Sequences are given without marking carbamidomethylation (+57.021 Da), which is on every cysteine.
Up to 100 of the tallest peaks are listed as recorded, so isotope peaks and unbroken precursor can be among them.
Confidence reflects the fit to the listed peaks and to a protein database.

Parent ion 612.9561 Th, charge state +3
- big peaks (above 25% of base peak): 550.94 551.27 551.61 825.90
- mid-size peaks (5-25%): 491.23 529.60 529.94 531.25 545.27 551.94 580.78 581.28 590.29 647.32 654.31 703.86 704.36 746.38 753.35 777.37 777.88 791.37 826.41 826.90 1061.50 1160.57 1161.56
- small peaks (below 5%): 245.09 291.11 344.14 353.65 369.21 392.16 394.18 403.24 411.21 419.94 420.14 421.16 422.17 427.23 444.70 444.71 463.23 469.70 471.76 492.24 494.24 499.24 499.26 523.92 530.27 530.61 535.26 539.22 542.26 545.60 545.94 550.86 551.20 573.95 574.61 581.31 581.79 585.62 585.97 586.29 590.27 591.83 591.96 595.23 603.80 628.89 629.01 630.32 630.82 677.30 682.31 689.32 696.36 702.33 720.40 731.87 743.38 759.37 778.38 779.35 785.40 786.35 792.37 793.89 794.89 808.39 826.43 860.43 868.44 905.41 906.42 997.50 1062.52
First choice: DAPM[Oxidation]FVVGVNHNEYTK
Conf.: almost certain
Theoretical neutral mass: 1835.8512 Da; Backbone bonds with an ion: 10 of 15; Observed mass: 1835.846 Da
Ions assigned:
- 654.31: y5+
- 791.37: y6+
- 905.41: y7+
- 1061.50: y9+
- 531.25: y9++
- 1160.57: y10+
- 580.78: y10++
- 630.32: y11++
- 703.86: y12++
- 777.37: y13++
- 825.90: y14++
- 550.94: y14+++
- 574.61: y15+++
- 677.30: b6+
- 444.70: y7-NH3++
- 786.35: b14-H2O++
- 392.16: internal-PM[Oxidation]F
- 647.32: internal-PM[Oxidation]FVVG
- 551.27: y14+++ isotope
- 551.61: y14+++ 2nd isotope
- 551.94: y14+++ 3rd isotope
- 581.28: y10++ isotope
- 630.82: y11++ isotope
- 704.36: y12++ isotope
- 777.88: y13++ isotope
- 778.38: y13++ 2nd isotope
- 792.37: y6+ isotope
- 826.41: y14++ isotope
- 826.90: y14++ 2nd isotope
- 906.42: y7+ isotope
- 1161.56: y10+ isotope

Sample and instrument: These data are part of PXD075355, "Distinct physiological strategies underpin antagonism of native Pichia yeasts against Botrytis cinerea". The study covers Pichia kudriavzevii and Pichia kluyveri. The sample: material: cells from culture; treatment: mono-culture. The peptides result from digestion with trypsin. MS instrument: timsTOF Pro.